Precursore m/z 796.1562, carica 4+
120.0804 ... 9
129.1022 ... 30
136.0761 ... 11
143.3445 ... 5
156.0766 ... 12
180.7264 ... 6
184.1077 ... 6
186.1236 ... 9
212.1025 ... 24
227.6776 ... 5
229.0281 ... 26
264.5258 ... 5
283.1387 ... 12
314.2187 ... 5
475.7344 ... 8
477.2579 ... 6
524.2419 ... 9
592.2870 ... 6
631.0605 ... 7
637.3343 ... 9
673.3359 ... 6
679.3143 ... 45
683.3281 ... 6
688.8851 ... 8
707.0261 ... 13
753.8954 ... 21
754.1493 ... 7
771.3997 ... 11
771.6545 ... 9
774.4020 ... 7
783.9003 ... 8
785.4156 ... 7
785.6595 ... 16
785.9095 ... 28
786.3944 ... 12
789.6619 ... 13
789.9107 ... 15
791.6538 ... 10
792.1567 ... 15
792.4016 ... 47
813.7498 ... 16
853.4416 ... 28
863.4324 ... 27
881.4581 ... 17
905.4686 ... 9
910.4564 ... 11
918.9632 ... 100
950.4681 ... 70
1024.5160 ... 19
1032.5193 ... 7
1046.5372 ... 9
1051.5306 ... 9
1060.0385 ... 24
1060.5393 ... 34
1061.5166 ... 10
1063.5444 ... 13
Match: [Carbamidomethyl]-KKVADALTNAVAHVDDMPNALSALSDLHAH (confidence 0.15); or KK[Carbamidomethyl]VADALTNAVAHVDDMPNALSALSDLHAH (confidence 0.10); or K[Carbamidomethyl]KVADALTNAVAHVDDMPNALSALSDLHAH (confidence 0.10)
Measured neutral mass: 3180.596 Da
Peak annotations, taking the likeliest candidate:
120.0804 ... 9 "unknown"
129.1022 ... 30 "unknown"
136.0761 ... 11 "unknown"
143.3445 ... 5 "unknown"
156.0766 ... 12 "y1"
180.7264 ... 6 "unknown"
184.1077 ... 6 "internal PN-CO"
186.1236 ... 9 "b1"
212.1025 ... 24 "internal PN"
227.6776 ... 5 "unknown"
229.0281 ... 26 "unknown"
264.5258 ... 5 "unknown"
283.1387 ... 12 "internal PNA"
314.2187 ... 5 "b2"
475.7344 ... 8 "y9++"
477.2579 ... 6 "y4"
524.2419 ... 9 "unknown"
592.2870 ... 6 "y5"
631.0605 ... 7 "unknown"
637.3343 ... 9 "unknown"
673.3359 ... 6 "y13++"
679.3143 ... 45 "y6"
683.3281 ... 6 "unknown"
688.8851 ... 8 "b13++"
707.0261 ... 13 "b20+++"
753.8954 ... 21 "unknown"
754.1493 ... 7 "unknown"
771.3997 ... 11 "unknown"
771.6545 ... 9 "unknown"
774.4020 ... 7 "y7-H2O"
783.9003 ... 8 "unknown"
785.4156 ... 7 "unknown"
785.6595 ... 16 "unknown"
785.9095 ... 28 "unknown"
786.3944 ... 12 "unknown"
789.6619 ... 13 "unknown"
789.9107 ... 15 "unknown"
791.6538 ... 10 "prec-H2O++++"
792.1567 ... 15 "unknown"
792.4016 ... 47 "y7"
813.7498 ... 16 "unknown"
853.4416 ... 28 "b16++"
863.4324 ... 27 "y8"
881.4581 ... 17 "unknown"
905.4686 ... 9 "unknown"
910.4564 ... 11 "b17-NH3++"
918.9632 ... 100 "b17++"
950.4681 ... 70 "y9"
1024.5160 ... 19 "b19++"
1032.5193 ... 7 "unknown"
1046.5372 ... 9 "unknown"
1051.5306 ... 9 "b20-NH3++"
1060.0385 ... 24 "b20++"
1060.5393 ... 34 "b20++ 13C"
1061.5166 ... 10 "unknown"
1063.5444 ... 13 "y10"

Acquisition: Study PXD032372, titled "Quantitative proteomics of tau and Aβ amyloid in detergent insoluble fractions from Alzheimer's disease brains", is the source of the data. Organism: Homo sapiens. Recorded for this sample: material: frontal cortex; clinical group: Alzheimer's disease. For digestion, Lys-N was used. The peptide ions were fragmented by HCD; the mass spectrometer was Orbitrap Eclipse.